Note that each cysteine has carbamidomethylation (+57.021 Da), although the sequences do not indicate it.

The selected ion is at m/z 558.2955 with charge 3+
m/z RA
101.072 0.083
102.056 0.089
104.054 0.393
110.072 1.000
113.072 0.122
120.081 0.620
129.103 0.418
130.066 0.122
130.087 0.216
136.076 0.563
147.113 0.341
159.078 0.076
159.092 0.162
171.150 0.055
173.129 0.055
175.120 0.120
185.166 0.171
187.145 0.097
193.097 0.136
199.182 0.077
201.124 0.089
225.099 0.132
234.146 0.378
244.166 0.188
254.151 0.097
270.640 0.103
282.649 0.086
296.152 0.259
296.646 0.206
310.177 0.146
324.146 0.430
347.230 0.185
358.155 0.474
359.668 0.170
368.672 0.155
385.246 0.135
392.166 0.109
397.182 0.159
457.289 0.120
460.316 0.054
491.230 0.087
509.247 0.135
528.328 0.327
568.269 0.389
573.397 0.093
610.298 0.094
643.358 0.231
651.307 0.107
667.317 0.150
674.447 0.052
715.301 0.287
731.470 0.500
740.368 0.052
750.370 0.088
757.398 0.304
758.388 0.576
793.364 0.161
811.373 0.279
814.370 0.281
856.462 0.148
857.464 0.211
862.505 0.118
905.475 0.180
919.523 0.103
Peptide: HSLGGGTGSGMGTLLLSK
Posterior probability: 0.50
Runners-up: HSLGGGTGSGMGTLLISK - 0.50
Leucine and isoleucine cannot be told apart here.
Observed mass: 1671.865 Da
Peaks accounted for (best match): 147.113 -> y1, 234.146 -> y2, 347.230 -> y3, 460.316 -> y4, 573.397 -> y5, 674.447 -> y6, 731.470 -> y7, 862.505 -> y8, 919.523 -> y9, 225.099 -> b2, 509.247 -> b6, 610.298 -> b7, 667.317 -> b8, 811.373 -> b10, 129.103 -> y1-H2O, 130.087 -> y1-NH3, 296.646 -> b7-H2O^2, 368.672 -> b9-H2O^2, 793.364 -> b10-H2O, 397.182 -> b10-H2O^2, 385.246 -> internal-GTLL, 104.054 -> imm M, 110.072 -> imm H

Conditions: Material from Homo sapiens was analysed. Conditions of this sample: material: cells; extract: HLA class I bound peptides (immunoprecipitation); fraction: SCX fraction 3. The fragments were produced by HCD.